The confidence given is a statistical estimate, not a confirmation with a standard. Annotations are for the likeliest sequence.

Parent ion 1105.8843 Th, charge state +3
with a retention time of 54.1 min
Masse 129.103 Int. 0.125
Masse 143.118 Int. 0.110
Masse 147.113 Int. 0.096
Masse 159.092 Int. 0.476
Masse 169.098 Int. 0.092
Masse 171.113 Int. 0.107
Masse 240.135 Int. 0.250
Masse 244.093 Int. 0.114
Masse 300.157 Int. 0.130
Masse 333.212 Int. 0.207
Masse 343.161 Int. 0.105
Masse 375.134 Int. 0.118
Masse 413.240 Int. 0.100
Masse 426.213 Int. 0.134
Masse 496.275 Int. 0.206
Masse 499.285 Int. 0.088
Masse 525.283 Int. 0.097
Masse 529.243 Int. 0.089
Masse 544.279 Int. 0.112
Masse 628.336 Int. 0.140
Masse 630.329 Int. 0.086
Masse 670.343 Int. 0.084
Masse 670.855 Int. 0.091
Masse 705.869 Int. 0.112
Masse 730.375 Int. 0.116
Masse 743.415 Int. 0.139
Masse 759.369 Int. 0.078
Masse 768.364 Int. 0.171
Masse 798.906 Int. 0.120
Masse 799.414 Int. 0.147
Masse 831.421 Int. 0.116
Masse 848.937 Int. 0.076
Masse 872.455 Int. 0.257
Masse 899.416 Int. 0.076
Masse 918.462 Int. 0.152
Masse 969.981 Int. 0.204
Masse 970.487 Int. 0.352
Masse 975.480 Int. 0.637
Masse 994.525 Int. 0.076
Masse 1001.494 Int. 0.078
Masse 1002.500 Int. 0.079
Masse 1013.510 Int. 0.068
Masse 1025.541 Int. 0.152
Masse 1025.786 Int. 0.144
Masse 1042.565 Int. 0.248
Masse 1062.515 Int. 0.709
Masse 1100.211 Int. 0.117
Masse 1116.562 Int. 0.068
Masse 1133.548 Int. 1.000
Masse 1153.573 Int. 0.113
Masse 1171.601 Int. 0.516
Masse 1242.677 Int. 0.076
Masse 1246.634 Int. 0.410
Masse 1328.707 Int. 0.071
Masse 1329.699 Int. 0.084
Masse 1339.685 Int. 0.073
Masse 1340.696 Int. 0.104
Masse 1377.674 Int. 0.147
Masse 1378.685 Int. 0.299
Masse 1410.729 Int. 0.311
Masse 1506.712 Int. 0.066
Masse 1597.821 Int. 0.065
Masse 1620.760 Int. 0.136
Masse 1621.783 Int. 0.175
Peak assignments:
147.11	y1 +K
333.21	y3 +SV
496.28	y4 +Y
730.38	y6 +SF
831.42	y7 +T
918.46	y8 +S
975.48	y9 +G
1062.52	y10 +S
1133.55	y11 +A
1246.63	y12 +I
1377.67	y13 +M
1506.71	y14 +E
1620.76	y15 +N
171.11	b2 +GI
300.16	b3 +E
413.24	b4 +L
544.28	b5 +M
743.42	b7 +KA
872.46	b8 +E
1042.57	b10 +GL
1171.60	b11 +E
1339.69	b13 +PA
670.34	b13++
1410.73	b14 +A
705.87	b14++
798.91	b15++ +W
969.98	b18++ +VNE
129.10	y1-H2O
1025.54	b10-NH3
1153.57	b11-H2O
143.12	a2
1100.21	precursor-NH3+++
169.10	int(PA)
240.14	int(PAA)
244.09	int(NE)
343.16	int(VNE)
375.13	int(NEM)
426.21	int(PAAW)
525.28	int(PAAWV)
529.24	int(WVNE)
159.09	imm(W)
799.41	b15++ M+1
970.49	b18++ M+1
1340.70	b13 M+1
Sequences that fit:
#1 GIELMKAEGLEPAAWVNEMIASGSTSFYSVK	99%
Formula: C148H231N35O47S2
Explained intensity: 82%
Bonds covered: 24 of 30
Source protein: 3-hydroxyacyl-CoA dehydrogenase NAD-binding protein (Celly_2545, F0RIL8)
Position in protein: 417-447
Organism: Cellulophaga lytica

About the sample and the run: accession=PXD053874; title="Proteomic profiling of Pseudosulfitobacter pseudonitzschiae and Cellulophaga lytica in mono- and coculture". The study covers Cellulophaga lytica and Pseudosulfitobacter pseudonitzschiae. Sample details: material: cells from agar colonies; medium: RMAR agar (1.2% agar). Protease: trypsin. Fragmentation by HCD; spectra measured on Orbitrap Exploris 480.